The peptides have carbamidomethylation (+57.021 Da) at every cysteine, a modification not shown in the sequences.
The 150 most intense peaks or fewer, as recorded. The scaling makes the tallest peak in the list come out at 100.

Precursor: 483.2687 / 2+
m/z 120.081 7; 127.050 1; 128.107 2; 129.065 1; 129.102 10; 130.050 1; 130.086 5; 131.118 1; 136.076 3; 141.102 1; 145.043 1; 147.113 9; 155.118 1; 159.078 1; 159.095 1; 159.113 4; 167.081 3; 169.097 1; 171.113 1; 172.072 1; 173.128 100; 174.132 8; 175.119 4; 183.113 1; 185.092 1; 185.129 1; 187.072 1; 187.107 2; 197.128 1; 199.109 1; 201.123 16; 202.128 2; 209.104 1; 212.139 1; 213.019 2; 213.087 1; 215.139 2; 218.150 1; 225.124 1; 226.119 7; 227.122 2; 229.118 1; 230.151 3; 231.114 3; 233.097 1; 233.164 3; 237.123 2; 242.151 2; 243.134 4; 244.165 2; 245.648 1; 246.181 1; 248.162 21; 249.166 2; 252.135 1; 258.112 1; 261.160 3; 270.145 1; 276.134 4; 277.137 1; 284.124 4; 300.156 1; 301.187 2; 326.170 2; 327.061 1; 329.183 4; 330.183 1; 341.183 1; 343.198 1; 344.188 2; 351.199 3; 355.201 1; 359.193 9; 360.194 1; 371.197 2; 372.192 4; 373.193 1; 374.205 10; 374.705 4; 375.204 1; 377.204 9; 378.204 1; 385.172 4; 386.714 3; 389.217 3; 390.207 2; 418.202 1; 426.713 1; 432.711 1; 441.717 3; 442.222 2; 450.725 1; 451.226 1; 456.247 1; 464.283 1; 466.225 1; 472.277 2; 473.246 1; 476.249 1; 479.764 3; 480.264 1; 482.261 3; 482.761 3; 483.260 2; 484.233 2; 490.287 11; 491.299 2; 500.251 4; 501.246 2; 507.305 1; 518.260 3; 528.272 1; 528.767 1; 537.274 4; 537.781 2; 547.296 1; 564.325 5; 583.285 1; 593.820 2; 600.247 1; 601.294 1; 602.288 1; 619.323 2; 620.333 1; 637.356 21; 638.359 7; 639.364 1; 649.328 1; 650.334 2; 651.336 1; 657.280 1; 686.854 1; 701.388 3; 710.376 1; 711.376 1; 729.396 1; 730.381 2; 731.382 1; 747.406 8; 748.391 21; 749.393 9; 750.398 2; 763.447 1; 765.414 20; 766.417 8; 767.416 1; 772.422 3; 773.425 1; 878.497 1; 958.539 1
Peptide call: SLQFLETK (prob. 99%)
Molecular formula: C44H72N10O14
Matched intensity: 68%
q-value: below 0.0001
From protein: C2H2-type domain-containing protein (LOC127377465, A0A8C4F176)
Location: 657-664
Observed mass: 964.523 Da
Order not shown by the fragments: none
Peak annotations: [(173.128, "a(2)"), (637.356, "y(5)"), (248.162, "y(2)"), (748.391, "y(6)-NH3"), (765.414, "y(6)"), (201.123, "b(2)"), (490.287, "y(4)"), (374.205, "y(6)-H2O++"), (129.102, "y(1)-H2O"), (147.113, "y(1)"), (377.204, "y(3)"), (359.193, "y(3)-H2O"), (749.393, "y(6)-NH3 M+1"), (174.132, "a(2) M+1"), (747.406, "y(6)-H2O"), (766.417, "y(6) M+1"), (120.081, "imm. F"), (638.359, "y(5) M+1"), (130.086, "y(1)-NH3"), (276.134, "internal-QF"), (374.705, "y(6)-H2O++ M+1"), (329.183, "b(3)"), (243.134, "internal-LE"), (233.164, "internal-FL-CO"), (230.151, "y(2)-H2O"), (389.217, "internal-LQF"), (518.260, "internal-QFLE"), (261.160, "internal-FL"), (242.151, "internal-LQ"), (249.166, "y(2) M+1"), (750.398, "y(6)-NH3 M+2"), (202.128, "b(2) M+1"), (215.139, "internal-LE-CO"), (301.187, "a(3)"), (472.277, "y(4)-H2O"), (767.416, "y(6) M+2"), (360.194, "y(3)-H2O M+1"), (330.183, "b(3) M+1"), (378.204, "y(3) M+1"), (225.124, "internal-LE-H2O"), (639.364, "y(5) M+2"), (183.113, "b(2)-H2O"), (277.137, "internal-QF M+1"), (476.249, "b(4)"), (245.648, "y(4)++"), (878.497, "y(7)"), (375.204, "y(6)-H2O++ M+2")]

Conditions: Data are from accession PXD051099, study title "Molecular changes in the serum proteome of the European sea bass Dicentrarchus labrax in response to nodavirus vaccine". Organism: Dicentrarchus labrax. Conditions of this sample: material: blood serum. The protein sample was treated with trypsin for digestion. Source instrument: Orbitrap Exploris 480.